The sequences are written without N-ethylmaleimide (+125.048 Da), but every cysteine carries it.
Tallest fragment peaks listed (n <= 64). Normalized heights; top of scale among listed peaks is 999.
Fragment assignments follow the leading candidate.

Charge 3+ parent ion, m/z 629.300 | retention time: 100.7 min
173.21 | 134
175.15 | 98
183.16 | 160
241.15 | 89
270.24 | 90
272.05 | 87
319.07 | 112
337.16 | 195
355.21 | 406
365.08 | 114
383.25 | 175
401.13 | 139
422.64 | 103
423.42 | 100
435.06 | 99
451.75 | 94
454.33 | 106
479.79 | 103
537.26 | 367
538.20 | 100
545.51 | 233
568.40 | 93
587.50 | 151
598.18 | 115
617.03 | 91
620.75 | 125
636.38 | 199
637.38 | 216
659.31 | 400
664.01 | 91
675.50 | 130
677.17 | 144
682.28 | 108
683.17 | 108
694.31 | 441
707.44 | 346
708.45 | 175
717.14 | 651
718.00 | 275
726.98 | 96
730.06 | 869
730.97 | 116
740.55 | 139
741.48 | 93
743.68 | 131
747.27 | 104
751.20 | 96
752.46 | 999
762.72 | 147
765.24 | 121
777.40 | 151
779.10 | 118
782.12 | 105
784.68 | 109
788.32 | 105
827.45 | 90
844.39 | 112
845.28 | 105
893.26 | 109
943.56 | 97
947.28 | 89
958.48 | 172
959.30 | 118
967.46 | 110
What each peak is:
- y1, 175.15
- b4-NH3, 383.25
- y5, 537.26
- y5 isotope, 538.20
- y6, 636.38
- b12++, 675.50
- y7, 707.44
- b14++, 777.40
- y8 or y15++, 844.39
Proposed sequence: QASLADCLN[+0.9840]HAVGFASR
Estimated confidence: 0.90
Other contenders: Q[+0.9840]ASLADCLNHAVGFASR (0.05)
Modifications: deamidation on N9; Elemental formula: C80H124N24O27S; Intensity explained: 15%; Bond coverage: 5 of 16; Neutral mass: 1884.878 Da; Residues the ladder does not order: Q1-H10, G13-F14, A15-S16

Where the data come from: Organisms in this study: Homo sapiens and Mus musculus. Conditions of this sample: extract: in-gel tryptic digest. Cleavage enzyme: trypsin. Fragmentation by HCD; spectra measured on Orbitrap Fusion Lumos. MS2 resolution: low (0.5 m/z tolerance).